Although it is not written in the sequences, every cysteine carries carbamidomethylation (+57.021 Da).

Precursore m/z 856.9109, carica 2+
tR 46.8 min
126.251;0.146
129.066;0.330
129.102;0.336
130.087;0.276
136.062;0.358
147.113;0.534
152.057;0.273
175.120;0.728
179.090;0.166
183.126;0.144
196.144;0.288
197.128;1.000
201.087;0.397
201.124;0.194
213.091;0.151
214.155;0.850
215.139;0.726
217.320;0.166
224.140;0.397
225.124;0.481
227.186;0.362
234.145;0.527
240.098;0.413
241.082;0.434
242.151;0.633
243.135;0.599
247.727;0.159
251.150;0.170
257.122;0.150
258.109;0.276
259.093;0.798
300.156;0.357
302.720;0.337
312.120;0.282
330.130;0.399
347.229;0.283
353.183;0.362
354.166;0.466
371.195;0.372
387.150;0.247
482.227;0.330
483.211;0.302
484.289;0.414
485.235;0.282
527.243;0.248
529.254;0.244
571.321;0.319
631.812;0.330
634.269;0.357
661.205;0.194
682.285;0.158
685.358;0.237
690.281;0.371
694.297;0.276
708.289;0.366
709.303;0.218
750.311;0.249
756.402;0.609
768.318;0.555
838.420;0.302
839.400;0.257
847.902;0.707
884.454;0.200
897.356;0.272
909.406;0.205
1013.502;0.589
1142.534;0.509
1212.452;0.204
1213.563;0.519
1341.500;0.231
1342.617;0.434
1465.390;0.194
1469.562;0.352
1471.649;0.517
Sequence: QLEEAEEQANSHLSK, firm, 99%
Molecular formula: C70H113N21O29 | Calculated monoisotopic mass: 1711.8013 Da | Error: +3.5 ppm | Backbone bonds with an ion: 13 of 14 | Species: Caenorhabditis elegans | Neutral mass: 1711.807 Da | Order not shown by the fragments: Q1-L2
Matched peaks:
ion	m/z
y1-H2O	129.102
y1-NH3	130.087
y1	147.113
int. EA	201.087
int. LS	201.124
a2	214.155
int. LE-CO	215.139
b2-H2O	224.140
b2-NH3	225.124
y2	234.145
int. EQ-H2O	240.098
int. EE-H2O	241.082
b2	242.151
int. LE	243.135
int. HL	251.150
int. EQ	258.109
int. EE	259.093
int. EEA-H2O	312.120
int. EEA	330.130
y3	347.229
b3-H2O	353.183
b3-NH3	354.166
b3	371.195
int. EEQ	387.150
b4-H2O	482.227
b4-NH3	483.211
y4	484.289
y5	571.321
y6	685.358
y7	756.402
precursor-H2O 2+	847.902
y8	884.454
y9	1013.502
y10	1142.534
y11	1213.563
y12	1342.617
y13	1471.649

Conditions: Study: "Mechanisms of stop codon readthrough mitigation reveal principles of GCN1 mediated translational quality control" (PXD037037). The study covers Caenorhabditis elegans and Homo sapiens. The protease used was trypsin. Setup: Q Exactive HF, HCD.